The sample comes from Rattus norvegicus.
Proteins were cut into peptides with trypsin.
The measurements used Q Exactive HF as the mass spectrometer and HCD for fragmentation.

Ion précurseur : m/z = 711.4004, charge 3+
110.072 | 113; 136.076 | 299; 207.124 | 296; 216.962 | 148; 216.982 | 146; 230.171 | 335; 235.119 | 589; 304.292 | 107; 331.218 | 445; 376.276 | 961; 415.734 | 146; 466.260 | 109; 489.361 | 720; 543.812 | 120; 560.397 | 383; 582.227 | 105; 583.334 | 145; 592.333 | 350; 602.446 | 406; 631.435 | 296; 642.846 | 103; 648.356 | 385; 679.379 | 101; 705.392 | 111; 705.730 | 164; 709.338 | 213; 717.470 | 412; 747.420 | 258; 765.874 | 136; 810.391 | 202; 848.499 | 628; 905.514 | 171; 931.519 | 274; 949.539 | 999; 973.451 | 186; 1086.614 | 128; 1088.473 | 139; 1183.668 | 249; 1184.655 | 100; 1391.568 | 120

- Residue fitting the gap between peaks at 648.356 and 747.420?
  The residue mass of valine (V) is 99.068, which matches the gap of 99.064.

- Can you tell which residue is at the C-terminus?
  K, that is, lysine.

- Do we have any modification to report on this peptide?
  Yes, list a TMT 6/10/11-plex tag on the N-terminus and a TMT 6/10/11-plex tag on K15.

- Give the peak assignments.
  - y1, 376.276
- y2, 489.361
- y5, 848.499
- internal PH, 235.119
- b1, 331.218
- y4, 717.470
- y3, 602.446
- b4, 648.356
- y8 2+, 592.333
- tag ion, 230.171
- immonium Y, 136.076
- internal PH-CO, 207.124
- b7-H2O, 931.519
- b5, 747.420
- y8, 1183.668
- prec-NH3 3+, 705.730
- y8-H2O 2+, 583.334
- b12 2+, 765.874
- y7, 1086.614
- y7 2+, 543.812
- immonium H, 110.072
- prec-H2O 3+, 705.392
- b10 2+, 642.846

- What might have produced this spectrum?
  [+229.1629]-TPGYVTTPHTMDLLK[+229.1629]
ID confidence: confident, 99%
Further peaks fit a co-eluting peptide: [+229.1629]-SDGGYTYDTSDLAAIK[+229.1629] [z=3] - y3 560.397, y4 631.435, b5 709.338, b7 973.451, b8 1088.473